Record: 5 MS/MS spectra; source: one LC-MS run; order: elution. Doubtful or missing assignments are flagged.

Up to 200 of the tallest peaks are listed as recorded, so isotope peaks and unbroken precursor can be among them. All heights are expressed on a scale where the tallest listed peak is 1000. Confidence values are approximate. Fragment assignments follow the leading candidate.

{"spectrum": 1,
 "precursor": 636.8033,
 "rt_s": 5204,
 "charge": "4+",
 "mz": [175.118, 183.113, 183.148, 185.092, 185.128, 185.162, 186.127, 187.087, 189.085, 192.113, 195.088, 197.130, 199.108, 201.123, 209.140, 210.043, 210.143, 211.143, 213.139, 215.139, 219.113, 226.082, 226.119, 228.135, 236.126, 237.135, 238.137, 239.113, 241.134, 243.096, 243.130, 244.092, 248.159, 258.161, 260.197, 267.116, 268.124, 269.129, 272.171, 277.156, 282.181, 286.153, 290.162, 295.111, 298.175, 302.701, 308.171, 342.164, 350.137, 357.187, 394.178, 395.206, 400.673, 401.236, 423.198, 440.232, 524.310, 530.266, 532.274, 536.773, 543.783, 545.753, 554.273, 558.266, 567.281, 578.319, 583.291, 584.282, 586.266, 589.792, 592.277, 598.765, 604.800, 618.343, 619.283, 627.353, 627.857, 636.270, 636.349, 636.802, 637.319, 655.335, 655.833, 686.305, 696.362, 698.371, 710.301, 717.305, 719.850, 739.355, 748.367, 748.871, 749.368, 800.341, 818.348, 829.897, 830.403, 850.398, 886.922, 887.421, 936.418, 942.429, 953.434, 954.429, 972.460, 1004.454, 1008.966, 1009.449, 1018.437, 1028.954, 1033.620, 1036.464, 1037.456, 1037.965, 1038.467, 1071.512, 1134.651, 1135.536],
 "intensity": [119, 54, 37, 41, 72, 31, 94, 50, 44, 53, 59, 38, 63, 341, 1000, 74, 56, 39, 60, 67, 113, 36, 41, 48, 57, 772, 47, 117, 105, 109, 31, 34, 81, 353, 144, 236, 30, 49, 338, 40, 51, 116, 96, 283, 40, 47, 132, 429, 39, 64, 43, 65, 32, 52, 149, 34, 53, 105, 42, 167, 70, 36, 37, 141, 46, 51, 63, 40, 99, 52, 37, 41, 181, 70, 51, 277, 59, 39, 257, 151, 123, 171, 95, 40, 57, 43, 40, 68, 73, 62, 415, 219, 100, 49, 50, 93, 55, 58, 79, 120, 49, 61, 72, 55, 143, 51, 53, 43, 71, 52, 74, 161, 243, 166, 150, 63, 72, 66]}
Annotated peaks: 175.12: y1; 272.17: y2; 655.34: y12^2; 719.85: y13^2; 748.37: y14^2; 829.90: y15^2; 886.92: y16^2; 1008.97: y18^2; 1037.46: y19^2; 286.15: b2; 357.19: b3; 739.36: y14-H2O^2; 942.43: y17-H2O^2; 1028.95: y19-NH3^2; 258.16: a2; 226.08: int(GEG-H2O); 244.09: int(GEG); 350.14: int(YGE); 655.83: y12^2 M+1; 748.87: y14^2 M+1; 749.37: y14^2 M+2; 830.40: y15^2 M+1; 887.42: y16^2 M+1; 1037.97: y19^2 M+1; 1038.47: y19^2 M+2
Call: WVAIGDENYGEGSSREHAALEPR via the M+1 peak - 0.85; WVAIGDEN(+0.98)YGEGSSREHAALEPR - 0.10

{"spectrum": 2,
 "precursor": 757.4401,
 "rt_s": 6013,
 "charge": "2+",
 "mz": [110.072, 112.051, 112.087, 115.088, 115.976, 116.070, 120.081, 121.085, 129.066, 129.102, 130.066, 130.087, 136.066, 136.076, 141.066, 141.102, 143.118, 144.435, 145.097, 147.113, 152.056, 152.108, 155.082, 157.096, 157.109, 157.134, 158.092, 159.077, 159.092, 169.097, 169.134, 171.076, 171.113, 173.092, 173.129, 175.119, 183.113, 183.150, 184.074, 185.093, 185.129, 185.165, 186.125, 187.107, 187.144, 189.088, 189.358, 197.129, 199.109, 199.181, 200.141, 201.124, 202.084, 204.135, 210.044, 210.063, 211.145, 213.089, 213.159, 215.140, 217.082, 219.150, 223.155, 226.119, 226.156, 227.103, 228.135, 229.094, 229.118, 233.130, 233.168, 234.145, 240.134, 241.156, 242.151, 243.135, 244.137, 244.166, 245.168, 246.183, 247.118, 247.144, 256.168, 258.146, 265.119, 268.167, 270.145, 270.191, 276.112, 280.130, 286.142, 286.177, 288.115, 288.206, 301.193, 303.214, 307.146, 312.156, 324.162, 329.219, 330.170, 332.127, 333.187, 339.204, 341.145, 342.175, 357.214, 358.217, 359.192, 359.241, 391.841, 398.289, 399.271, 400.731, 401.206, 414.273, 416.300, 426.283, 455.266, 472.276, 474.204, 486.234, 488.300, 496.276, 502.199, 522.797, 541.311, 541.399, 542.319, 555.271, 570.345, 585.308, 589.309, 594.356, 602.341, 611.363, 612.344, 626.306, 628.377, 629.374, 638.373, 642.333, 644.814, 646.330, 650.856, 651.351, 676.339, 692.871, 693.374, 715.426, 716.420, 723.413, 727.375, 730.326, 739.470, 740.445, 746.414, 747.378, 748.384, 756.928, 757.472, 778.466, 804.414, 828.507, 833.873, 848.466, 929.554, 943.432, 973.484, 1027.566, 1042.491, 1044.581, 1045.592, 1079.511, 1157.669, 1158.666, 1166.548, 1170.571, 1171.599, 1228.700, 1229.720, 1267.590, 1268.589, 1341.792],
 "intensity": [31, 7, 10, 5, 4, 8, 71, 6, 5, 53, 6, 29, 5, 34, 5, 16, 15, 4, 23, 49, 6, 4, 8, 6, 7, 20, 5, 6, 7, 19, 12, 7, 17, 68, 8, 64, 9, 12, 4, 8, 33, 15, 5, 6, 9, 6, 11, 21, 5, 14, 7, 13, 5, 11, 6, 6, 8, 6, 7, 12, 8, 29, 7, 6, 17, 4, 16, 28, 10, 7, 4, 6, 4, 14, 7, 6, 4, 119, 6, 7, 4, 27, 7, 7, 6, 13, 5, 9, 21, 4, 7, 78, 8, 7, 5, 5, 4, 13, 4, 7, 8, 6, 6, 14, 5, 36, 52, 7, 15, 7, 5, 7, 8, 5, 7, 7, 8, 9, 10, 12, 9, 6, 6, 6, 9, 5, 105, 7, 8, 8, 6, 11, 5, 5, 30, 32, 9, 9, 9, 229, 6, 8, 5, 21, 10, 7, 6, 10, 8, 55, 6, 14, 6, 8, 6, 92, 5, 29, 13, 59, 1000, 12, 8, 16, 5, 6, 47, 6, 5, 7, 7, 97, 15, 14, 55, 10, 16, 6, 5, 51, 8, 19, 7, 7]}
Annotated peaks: 175.12: y1; 488.30: y3; 602.34: y4; 715.43: y5; 828.51: y6; 929.55: y7; 1044.58: y8; 522.80: y8^2; 1157.67: y9; 1228.70: y10; 1341.79: y11; 173.09: b2; 286.18: b3; 357.21: b4; 157.11: y1-H2O; 158.09: y1-NH3; 585.31: y4-NH3; 155.08: b2-H2O; 268.17: b3-H2O; 339.20: b4-H2O; 145.10: a2; 329.22: a4; 256.17: int(AIA); 312.16: int(IDT-H2O); 330.17: int(IDT); 401.21: int(AIDT); 541.31: int(INQK(+57.02)); 112.09: R-NH3 immonium; 358.22: b4 M+1; 542.32: int(INQK(+57.02)) M+1; 1045.59: y8 M+1; 1158.67: y9 M+1
Call: TAIAIDTIINQK(+57.02)R - 0.70

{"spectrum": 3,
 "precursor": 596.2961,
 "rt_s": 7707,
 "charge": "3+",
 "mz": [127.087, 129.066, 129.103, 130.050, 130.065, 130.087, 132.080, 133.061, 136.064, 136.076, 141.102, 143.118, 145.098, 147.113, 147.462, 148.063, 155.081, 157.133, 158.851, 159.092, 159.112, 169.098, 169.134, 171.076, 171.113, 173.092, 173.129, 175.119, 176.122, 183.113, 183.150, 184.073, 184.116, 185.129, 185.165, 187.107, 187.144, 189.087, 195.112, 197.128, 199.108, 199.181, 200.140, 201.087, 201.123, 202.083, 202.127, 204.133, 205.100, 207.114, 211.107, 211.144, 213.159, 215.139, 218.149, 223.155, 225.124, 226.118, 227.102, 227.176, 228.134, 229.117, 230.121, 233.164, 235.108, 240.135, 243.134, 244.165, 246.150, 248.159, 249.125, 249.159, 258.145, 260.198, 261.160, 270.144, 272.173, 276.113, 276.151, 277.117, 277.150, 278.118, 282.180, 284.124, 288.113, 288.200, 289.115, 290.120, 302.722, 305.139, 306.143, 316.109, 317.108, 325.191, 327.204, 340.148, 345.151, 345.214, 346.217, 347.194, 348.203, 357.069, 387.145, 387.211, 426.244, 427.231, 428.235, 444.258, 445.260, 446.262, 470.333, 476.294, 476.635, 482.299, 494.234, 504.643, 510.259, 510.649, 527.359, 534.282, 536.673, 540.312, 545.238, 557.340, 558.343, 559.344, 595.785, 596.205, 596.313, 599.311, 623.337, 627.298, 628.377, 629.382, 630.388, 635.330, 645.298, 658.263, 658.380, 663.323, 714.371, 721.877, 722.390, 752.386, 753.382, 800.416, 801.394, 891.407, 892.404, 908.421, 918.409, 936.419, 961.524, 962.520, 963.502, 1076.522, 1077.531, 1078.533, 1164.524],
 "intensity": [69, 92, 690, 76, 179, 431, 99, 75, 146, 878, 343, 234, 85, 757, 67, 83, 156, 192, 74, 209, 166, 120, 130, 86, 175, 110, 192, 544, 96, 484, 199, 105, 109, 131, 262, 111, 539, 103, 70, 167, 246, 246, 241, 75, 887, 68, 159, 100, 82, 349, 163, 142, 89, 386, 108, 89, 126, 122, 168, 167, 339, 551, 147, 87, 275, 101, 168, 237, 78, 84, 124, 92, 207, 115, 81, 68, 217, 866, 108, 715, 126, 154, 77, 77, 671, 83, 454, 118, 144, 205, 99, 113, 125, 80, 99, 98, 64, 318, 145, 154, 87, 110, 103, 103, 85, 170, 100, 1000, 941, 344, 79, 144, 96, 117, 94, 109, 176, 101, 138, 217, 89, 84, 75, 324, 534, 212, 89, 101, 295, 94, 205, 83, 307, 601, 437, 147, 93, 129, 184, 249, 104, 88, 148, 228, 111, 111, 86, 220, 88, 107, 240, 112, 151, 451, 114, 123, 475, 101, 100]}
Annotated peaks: 147.11: y1; 276.15: y2; 347.19: y3; 510.26: y4; 623.34: y5; 752.39: y6; 627.30: y11^2; 387.21: b3; 534.28: b4; 663.32: b5; 936.42: b8; 1164.52: b10; 129.10: y1-H2O; 130.09: y1-NH3; 258.15: y2-H2O; 130.07: y2-NH3^2; 918.41: b8-H2O; 635.33: a5; 908.42: a8; 136.08: Y immonium
Call: (+26.02)-RFGFEEGSVELYAEK - 0.70

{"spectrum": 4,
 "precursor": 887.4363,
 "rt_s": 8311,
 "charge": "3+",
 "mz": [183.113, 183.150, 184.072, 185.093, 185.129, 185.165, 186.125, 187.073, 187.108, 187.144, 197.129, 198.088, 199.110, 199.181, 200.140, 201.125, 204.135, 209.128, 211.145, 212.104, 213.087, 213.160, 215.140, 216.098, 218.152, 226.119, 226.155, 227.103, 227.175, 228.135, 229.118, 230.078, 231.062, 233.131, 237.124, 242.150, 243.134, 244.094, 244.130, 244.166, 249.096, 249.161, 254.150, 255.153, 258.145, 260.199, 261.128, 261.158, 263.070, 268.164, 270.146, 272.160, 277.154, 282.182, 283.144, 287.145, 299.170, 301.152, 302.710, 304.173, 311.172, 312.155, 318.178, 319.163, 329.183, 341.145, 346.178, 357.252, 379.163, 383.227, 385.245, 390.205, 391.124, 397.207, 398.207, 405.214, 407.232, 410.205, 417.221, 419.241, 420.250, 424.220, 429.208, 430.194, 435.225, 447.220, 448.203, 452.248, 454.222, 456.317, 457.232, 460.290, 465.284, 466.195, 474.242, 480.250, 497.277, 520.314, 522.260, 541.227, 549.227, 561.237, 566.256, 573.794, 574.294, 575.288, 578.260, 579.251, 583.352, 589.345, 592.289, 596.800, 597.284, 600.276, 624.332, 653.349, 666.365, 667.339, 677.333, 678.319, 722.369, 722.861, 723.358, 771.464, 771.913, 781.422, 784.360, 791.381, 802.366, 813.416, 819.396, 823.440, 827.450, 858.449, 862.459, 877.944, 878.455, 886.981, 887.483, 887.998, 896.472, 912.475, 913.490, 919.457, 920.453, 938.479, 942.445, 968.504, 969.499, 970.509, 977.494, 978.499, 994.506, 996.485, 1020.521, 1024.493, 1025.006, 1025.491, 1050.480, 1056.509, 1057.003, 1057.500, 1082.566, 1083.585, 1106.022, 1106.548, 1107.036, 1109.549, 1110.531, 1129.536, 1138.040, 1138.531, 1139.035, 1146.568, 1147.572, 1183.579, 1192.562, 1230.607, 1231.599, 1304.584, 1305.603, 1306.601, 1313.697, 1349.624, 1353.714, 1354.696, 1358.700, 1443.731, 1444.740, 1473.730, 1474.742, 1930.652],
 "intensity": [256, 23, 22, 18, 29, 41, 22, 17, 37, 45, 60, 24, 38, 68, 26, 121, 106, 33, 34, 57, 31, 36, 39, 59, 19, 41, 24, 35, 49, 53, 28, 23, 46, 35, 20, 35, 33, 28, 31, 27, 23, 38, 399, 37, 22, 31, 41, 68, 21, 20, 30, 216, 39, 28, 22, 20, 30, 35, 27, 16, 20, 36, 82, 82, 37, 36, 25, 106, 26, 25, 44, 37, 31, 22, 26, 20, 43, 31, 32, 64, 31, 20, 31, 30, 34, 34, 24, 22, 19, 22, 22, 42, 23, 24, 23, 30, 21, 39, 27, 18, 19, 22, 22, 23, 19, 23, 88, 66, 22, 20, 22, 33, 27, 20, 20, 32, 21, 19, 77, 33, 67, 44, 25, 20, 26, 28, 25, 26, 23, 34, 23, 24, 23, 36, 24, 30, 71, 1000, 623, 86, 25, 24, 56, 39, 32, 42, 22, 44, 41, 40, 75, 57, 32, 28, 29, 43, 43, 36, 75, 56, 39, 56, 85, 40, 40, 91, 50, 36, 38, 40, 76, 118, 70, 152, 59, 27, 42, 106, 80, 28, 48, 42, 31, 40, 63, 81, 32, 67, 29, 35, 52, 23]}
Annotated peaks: 204.14: y2; 318.18: y3; 447.22: y4; 578.26: y5; 677.33: y6; 919.46: y8; 1230.61: y11; 1358.70: y12; 1473.73: y13; 1056.51: y19^2; 1138.04: y20^2; 201.13: b2; 272.16: b3; 385.25: b4; 813.42: b15^2; 186.13: y2-H2O; 187.11: y2-NH3; 301.15: y3-NH3; 429.21: y4-H2O; 430.19: y4-NH3; 561.24: y5-NH3; 1129.54: y20-NH3^2; 183.11: b2-H2O; 254.15: b3-H2O; 244.17: a3; 357.25: a4; 198.09: int(GGT-H2O); 216.10: int(GGT); 312.16: int(PVD); 379.16: int(YGGT); 405.21: int(AIYG); 435.23: int(SAIY); 457.23: int(VDEI); 653.35: int(PVDEIV); 255.15: b3-H2O M+1; 920.45: y8 M+1; 1057.00: y19^2 M+1; 1057.50: y19^2 M+2; 1474.74: y13 M+1
Call: LSAIYGGTYM(+15.99)LDKPVDEIVMENGK via the M+1 peak - 0.90

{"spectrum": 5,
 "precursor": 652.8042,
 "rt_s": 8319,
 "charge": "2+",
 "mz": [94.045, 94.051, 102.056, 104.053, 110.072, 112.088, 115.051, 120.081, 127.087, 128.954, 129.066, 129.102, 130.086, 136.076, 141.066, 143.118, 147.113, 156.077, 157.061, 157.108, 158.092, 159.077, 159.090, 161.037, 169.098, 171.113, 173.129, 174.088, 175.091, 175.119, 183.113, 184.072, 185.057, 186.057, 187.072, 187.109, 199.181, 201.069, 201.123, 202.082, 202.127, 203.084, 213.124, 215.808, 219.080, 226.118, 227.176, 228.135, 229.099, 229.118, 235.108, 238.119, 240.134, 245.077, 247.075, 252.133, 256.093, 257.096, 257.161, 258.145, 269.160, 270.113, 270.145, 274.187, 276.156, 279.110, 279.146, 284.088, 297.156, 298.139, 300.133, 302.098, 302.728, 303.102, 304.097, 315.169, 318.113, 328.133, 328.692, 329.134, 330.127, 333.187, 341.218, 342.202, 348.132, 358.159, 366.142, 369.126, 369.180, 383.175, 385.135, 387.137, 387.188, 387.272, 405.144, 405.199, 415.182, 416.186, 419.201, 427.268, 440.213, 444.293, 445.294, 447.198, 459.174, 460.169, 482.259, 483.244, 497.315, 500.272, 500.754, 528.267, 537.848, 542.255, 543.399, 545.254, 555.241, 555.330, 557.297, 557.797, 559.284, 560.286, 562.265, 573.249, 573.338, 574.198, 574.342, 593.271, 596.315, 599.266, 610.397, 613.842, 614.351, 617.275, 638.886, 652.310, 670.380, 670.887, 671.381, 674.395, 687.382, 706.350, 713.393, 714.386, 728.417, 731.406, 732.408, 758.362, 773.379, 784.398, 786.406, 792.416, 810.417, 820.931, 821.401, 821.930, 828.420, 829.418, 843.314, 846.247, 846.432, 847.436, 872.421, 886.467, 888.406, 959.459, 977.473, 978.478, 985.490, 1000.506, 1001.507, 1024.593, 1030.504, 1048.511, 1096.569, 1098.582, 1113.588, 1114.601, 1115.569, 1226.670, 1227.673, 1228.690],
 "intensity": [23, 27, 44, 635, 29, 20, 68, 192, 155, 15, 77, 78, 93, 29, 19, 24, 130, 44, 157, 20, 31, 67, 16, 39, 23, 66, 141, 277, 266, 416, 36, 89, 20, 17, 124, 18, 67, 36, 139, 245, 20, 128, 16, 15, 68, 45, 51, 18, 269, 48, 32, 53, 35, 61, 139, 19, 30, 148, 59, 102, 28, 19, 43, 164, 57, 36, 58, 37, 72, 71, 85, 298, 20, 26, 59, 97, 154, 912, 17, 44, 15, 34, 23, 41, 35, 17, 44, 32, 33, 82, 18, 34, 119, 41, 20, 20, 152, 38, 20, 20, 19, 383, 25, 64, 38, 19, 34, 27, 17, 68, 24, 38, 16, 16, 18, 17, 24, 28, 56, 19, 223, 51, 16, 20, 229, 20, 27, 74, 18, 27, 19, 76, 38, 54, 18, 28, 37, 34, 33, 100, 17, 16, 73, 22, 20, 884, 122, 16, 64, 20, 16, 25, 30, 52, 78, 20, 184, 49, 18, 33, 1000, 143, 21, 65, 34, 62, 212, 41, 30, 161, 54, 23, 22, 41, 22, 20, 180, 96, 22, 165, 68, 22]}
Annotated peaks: 175.12: y1; 274.19: y2; 387.27: y3; 444.29: y4; 573.34: y5; 731.41: y7; 846.43: y8; 977.47: y9; 1048.51: y10; 257.10: b2; 328.13: b3; 459.17: b4; 574.20: b5; 157.11: y1-H2O; 158.09: y1-NH3; 257.16: y2-NH3; 427.27: y4-NH3; 555.33: y5-H2O; 328.69: y6-H2O^2; 713.39: y7-H2O; 714.39: y7-NH3; 828.42: y8-H2O; 959.46: y9-H2O; 1030.50: y10-H2O; 229.10: a2; 141.07: int(GT-H2O); 143.12: int(GL-CO); 159.08: int(GT); 171.11: int(GL); 175.09: int(AM-CO); 187.07: int(EG); 203.08: int(AM); 219.08: int(MD-CO); 247.08: int(MD); 304.10: int(MDG); 318.11: int(AMD); 405.14: int(MDGT); 102.06: E immonium; 104.05: M immonium; 112.09: R-NH3 immonium; 329.13: b3 M+1; 445.29: y4 M+1; 574.34: y5 M+1; 732.41: y7 M+1; 829.42: y8-H2O M+1; 847.44: y8 M+1; 978.48: y9 M+1
Call: C(+39.99)IAMDGTEGLVR - 0.75

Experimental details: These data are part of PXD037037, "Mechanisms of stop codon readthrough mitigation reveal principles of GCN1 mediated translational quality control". The study covers Caenorhabditis elegans and Homo sapiens. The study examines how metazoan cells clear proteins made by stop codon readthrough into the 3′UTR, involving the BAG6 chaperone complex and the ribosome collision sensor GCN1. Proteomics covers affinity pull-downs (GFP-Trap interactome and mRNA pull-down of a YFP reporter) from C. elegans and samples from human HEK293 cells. For digestion, trypsin was used. For these measurements the instrument was Q Exactive HF and fragmentation was done by HCD.